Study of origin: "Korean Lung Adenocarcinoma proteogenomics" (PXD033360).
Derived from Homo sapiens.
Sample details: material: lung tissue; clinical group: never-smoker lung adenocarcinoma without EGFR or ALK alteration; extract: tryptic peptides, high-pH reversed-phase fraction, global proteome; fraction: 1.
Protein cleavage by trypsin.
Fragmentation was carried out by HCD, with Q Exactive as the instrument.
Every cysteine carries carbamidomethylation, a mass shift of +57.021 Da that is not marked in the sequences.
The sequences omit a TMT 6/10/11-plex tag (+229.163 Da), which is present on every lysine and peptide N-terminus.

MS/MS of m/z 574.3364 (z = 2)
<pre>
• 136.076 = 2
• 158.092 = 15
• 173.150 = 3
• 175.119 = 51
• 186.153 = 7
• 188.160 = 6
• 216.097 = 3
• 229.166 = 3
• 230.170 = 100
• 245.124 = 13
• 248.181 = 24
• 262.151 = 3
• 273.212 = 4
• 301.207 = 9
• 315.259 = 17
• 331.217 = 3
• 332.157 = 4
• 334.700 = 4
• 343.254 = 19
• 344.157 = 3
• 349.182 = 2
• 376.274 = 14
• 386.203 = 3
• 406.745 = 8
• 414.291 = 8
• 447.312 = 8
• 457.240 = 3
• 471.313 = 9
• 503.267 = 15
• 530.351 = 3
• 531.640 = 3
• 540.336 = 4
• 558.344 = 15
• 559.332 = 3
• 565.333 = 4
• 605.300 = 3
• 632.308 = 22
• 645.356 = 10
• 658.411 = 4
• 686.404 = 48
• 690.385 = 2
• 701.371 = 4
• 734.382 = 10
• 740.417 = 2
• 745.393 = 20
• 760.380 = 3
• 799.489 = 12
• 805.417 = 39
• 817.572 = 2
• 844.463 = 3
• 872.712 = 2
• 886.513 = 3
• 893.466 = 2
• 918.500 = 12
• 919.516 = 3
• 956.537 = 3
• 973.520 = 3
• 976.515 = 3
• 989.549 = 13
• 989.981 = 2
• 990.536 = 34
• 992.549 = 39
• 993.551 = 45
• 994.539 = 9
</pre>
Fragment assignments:
y1-NH3 158.092
y1 175.119
AGS internal 216.097
intact tag 230.170
y2-NH3 245.124
y2 262.151
a1 315.259
y3-NH3 332.157
b1 343.254
AGSQ internal 344.157
y3 349.182
GSQL internal 386.203
b2 414.291
b3 471.313
a4 530.351
b4-H2O 540.336
b4 558.344
p-H2O++ 565.333
a5 658.411
b5 686.404
y7 734.382
b6 799.489
y8 805.417
b7 886.513
Hits:
1) IAGSQLSSR (very strong, 99%)
Chemical formula: C45[13C]4H87N14[15N]O16 | Calculated mass: 1146.6560 Da | Share of listed intensity explained: 52% | Bond coverage: 8 of 8 | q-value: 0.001 | Measured neutral mass: 1146.658 Da